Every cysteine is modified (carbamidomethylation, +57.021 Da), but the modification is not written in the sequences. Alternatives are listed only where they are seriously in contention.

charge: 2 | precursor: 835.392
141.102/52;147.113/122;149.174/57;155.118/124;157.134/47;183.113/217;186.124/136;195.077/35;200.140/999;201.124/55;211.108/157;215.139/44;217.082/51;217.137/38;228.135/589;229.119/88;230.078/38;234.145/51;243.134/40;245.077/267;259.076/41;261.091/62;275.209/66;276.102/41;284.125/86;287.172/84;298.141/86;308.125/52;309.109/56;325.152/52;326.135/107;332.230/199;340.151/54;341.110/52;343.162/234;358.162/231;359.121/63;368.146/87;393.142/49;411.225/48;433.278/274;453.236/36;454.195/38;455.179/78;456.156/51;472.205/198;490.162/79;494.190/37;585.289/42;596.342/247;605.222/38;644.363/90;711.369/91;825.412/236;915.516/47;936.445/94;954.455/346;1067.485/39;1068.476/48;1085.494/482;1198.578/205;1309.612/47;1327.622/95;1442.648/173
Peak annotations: y1 +K = 147.113, y2 +K = 275.209, y3 +G = 332.230, y4 +T = 433.278, y5 +Y = 596.342, y6 +D = 711.369, y7 +N = 825.412, y8 +E = 954.455, y9 +M = 1085.494, y10 +L = 1198.578, y11 +E = 1327.622, y12 +D = 1442.648, b2 +NL = 228.135, b3 +D = 343.162, b4 +E = 472.205, b5 +L = 585.289, y8-H2O = 936.445, y9-H2O = 1067.485, y9-NH3 = 1068.476, y11-H2O = 1309.612, b2-NH3 = 211.108, b3-H2O = 325.152, b3-NH3 = 326.135, b4-H2O = 454.195, b4-NH3 = 455.179, a2 = 200.140, int. GK = 186.124, int. LD-CO = 201.124, int. EL-CO = 215.139, int. DE-CO = 217.082, int. LD = 229.119, int. ND = 230.078, int. EL = 243.134, int. DE = 245.077, int. ME = 261.091, int. TGK = 287.172, int. LDE-H2O = 340.151, int. END-H2O = 341.110, int. LDE = 358.162, int. END = 359.121, int. NDY = 393.142, int. MEND = 490.162, int. NDYT = 494.190
Sequence: NLDELMENDYTGKK (prob. 0.99)
Formula: C70H112N18O27S | Share of listed intensity explained: 83% | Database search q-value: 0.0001 | From protein: Formimidoylglutamase (hutG, Q8RFN0) | Residues whose order the peaks leave open: N1-L2

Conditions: The origin of the sample is Fusobacterium nucleatum subsp. nucleatum ATCC 23726. Proteins were digested with trypsin. Run on Orbitrap Fusion, fragmented with HCD.